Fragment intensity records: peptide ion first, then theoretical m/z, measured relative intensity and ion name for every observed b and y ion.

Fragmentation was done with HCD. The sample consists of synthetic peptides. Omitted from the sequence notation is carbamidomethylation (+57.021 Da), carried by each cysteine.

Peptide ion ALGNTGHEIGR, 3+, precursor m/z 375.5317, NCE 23
470.73|100 "y9++" / 527.28|13 "y10++" / 185.13|7 "b2" / 385.20|6 "y7++" / 442.22|5 "y8++" /
474.27|3 "y4" / 306.17|2 "y5++" / 334.68|2 "y6++" / 345.22|2 "y3" / 668.35|2 "y6" /
232.14|1 "y2" / 611.33|1 "y5"

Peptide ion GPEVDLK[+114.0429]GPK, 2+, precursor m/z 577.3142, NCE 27
771.44|100 "y6" / 870.50|77 "y7" / 284.12|59 "b3" / 999.55|49 "y8" / 548.80|48 "y9++" /
301.19|39 "y3" / 155.08|36 "b2" / 656.41|25 "y5" / 543.32|19 "y4" / 853.44|18 "b7" /
383.19|16 "b4" / 498.22|8 "b5" / 244.17|6 "y2" / 611.30|4 "b6" / 910.46|4 "b8" /
147.11|3 "y1" / 500.28|3 "y8++"

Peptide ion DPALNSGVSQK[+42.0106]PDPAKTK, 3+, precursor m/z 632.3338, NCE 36
544.35|100 "y5" / 756.43|71 "y7" / 284.12|62 "b3" / 213.09|39 "b2" / 1141.62|18 "y10" /
926.53|14 "y8" / 248.16|11 "y2" / 376.26|11 "y3" / 397.21|9 "b4" / 754.37|8 "b8" /
147.11|7 "y1" / 378.72|7 "y7++" / 655.30|7 "b7" / 659.37|7 "y6" / 511.25|6 "b5" /
598.28|6 "b6" / 692.88|6 "y13++" / 571.31|5 "y10++" / 272.68|4 "y5++" / 447.29|4 "y4" /
969.46|4 "b10" / 463.77|3 "y8++" / 649.36|3 "y12++" / 749.90|3 "y14++" / 841.41|3 "b9" /
527.80|2 "y9++" / 806.44|2 "y15++" / 1054.59|2 "y9" / 1297.71|2 "y12"

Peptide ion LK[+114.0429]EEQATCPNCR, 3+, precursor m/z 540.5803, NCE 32
546.25|100 "y4" / 706.28|36 "y5" / 807.32|18 "y6" / 273.63|12 "y4++" / 742.37|12 "b5" /
813.41|9 "b6" / 353.64|7 "y5++" / 449.19|6 "y3" / 614.31|6 "b4" / 356.23|5 "b2" /
371.69|5 "b5++" / 878.36|5 "y7" / 457.73|4 "b7++" / 485.27|4 "b3" / 175.12|3 "y1" /
335.15|3 "y2" / 407.21|3 "b6++" / 914.46|3 "b7" / 243.14|2 "b3++" / 307.66|1 "b4++"

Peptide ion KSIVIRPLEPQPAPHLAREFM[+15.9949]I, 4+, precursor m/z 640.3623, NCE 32
631.39|100 "b11++" / 565.29|96 "y9++" / 810.78|62 "y21+++" / 518.83|45 "b9++" / 1129.58|43 "y9" /
649.34|34 "y11++" / 895.47|32 "y7" / 781.77|28 "y20+++" / 567.36|25 "b10++" / 715.43|25 "b13++" /
516.77|19 "y8++" / 744.08|19 "y19+++" / 216.13|17 "b2" / 760.77|15 "b20+++" / 761.90|11 "y13++" /
1032.53|11 "y8" / 555.33|9 "b15+++" / 711.05|9 "y18+++" / 132.10|8 "y1" / 279.14|8 "y2" /
329.22|8 "b3" / 832.49|8 "b15++" / 1297.67|8 "y11" / 349.24|6 "b6++" / 421.26|6 "b11+++" /
679.91|6 "b12++" / 1036.65|6 "b9" / 428.29|4 "b4" / 508.27|4 "y13+++" / 673.36|4 "y17+++" /
931.49|4 "y16++" / 378.57|2 "b10+++" / 454.31|2 "b8++" / 541.37|2 "b5" / 593.02|2 "b16+++" /
697.47|2 "b6" / 809.78|2 "b21+++" / 1115.61|2 "y19++" / 1261.76|2 "b11"

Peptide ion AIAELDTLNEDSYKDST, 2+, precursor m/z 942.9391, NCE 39
185.13|100 "b2" / 256.17|41 "b3" / 450.22|28 "y4" / 385.21|15 "b4" / 613.28|5 "y5" /
700.31|4 "y6" / 120.07|3 "y1" / 815.34|3 "y7" / 207.10|2 "y2" / 1058.43|1 "y9"

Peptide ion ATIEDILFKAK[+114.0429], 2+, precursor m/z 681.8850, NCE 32
607.36|100 "y4" / 720.44|98 "y5" / 948.55|80 "y7" / 460.29|78 "y3" / 1077.59|66 "y8" /
332.19|46 "y2" / 261.16|36 "y1" / 833.52|35 "y6" / 530.25|32 "b5" / 173.09|18 "b2" /
1190.68|16 "y9" / 643.33|14 "b6" / 415.22|10 "b4" / 1102.61|9 "b10" / 286.18|7 "b3" /
595.84|6 "y9++"

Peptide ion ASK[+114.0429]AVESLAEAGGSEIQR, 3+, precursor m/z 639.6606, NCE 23
746.38|100 "y7" / 817.42|35 "y8" / 689.36|34 "y6" / 550.78|30 "b10++" / 946.46|23 "y9" /
486.26|18 "b9++" / 971.52|17 "b9" / 900.48|16 "b8" / 632.34|13 "y5" / 1100.56|12 "b10" /
571.32|11 "b5" / 586.30|11 "b11++" / 700.36|10 "b6" / 409.21|9 "y8++" / 450.74|9 "b8++" /
787.39|9 "b7" / 472.25|8 "b4" / 545.30|8 "y4" / 1017.50|8 "y10" / 401.21|7 "b3" /
416.26|7 "y3" / 303.18|6 "y2" / 509.25|6 "y10++" / 473.73|5 "y9++" / 614.81|5 "b12++" /
175.12|4 "y1" / 643.32|3 "b13++" / 751.36|3 "b15++" / 373.69|2 "y7++" / 565.79|2 "y11++" /
1171.60|2 "b11" / 159.08|1 "b2" / 345.18|1 "y6++" / 394.20|1 "b7++" / 609.31|1 "y12++" /
673.83|1 "y13++" / 686.84|1 "b14++" / 871.93|1 "b17++" / 879.95|1 "y16++"

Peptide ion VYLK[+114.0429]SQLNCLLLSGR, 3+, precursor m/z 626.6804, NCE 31
545.34|100 "y5" / 432.26|84 "y4" / 263.14|52 "b2" / 319.17|45 "y3" / 658.42|42 "y6" /
808.45|40 "y13++" / 932.50|34 "y8" / 818.46|33 "y7" / 751.91|32 "y12++" / 1260.67|20 "y11" /
1045.58|12 "y9" / 232.14|10 "y2" / 889.98|10 "y14++" / 376.22|9 "b3" / 833.45|8 "b6" /
946.54|8 "b7" / 1173.64|8 "y10" / 610.81|7 "b9++" / 618.36|7 "b4" / 175.12|6 "y1" /
1060.58|4 "b8" / 409.73|3 "y7++" / 530.79|3 "b8++" / 667.35|3 "b10++" / 1220.61|3 "b9" /
466.75|2 "y8++" / 630.84|2 "y11++" / 705.39|2 "b5" / 723.89|2 "b11++" / 1333.69|2 "b10" /
273.17|1 "y5++" / 473.77|1 "b7++" / 523.29|1 "y9++" / 780.43|1 "b12++"

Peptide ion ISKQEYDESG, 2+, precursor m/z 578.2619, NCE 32
163.07|100 "y2" / 1042.43|28 "y9" / 864.41|21 "b7" / 201.12|18 "b2" / 457.28|14 "b4" /
955.40|14 "y8" / 432.71|13 "b7++" / 586.32|13 "b5" / 993.45|12 "b8" / 749.38|11 "b6" /
497.23|8 "b8++" / 329.22|6 "b3" / 292.11|5 "y3" / 407.14|3 "y4" / 540.75|3 "b9++" /
570.20|3 "y5" / 827.31|2 "y7" / 699.25|1 "y6"

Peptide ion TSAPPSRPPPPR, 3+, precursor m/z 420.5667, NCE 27
500.79|100 "y9++" / 536.31|70 "y10++" / 452.26|38 "y8++" / 579.82|35 "y11++" / 189.09|11 "b2" /
563.33|6 "y5" / 175.12|2 "y1" / 260.12|1 "b3"

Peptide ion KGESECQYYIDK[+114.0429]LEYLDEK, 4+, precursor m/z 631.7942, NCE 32
667.33|100 "y5" / 819.33|92 "b7" / 796.37|80 "y6" / 531.24|65 "b5" / 909.46|64 "y7" /
276.16|50 "y2" / 391.18|49 "y3" / 504.27|49 "y4" / 1266.62|44 "y9" / 982.39|43 "b8" /
147.11|36 "y1" / 691.27|36 "b6" / 690.36|27 "y10++" / 576.30|20 "y8++" / 633.81|20 "y9++" /
771.89|20 "y11++" / 1145.46|18 "b9" / 315.17|17 "b3" / 346.14|17 "b6++" / 1151.59|16 "y8" /
402.20|12 "b4" / 853.42|10 "y12++" / 1379.71|9 "y10" / 334.17|8 "y5++" / 1258.54|8 "b10" /
1373.57|8 "b11" / 491.70|6 "b8++" / 186.12|4 "b2"

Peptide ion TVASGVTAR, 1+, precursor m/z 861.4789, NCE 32
175.12|100 "y1" / 416.21|46 "b5" / 201.12|21 "b2" / 515.28|21 "b6" / 503.29|19 "y5" /
272.16|17 "b3" / 246.16|14 "y2" / 616.33|14 "b7" / 359.19|9 "b4" / 661.36|8 "y7"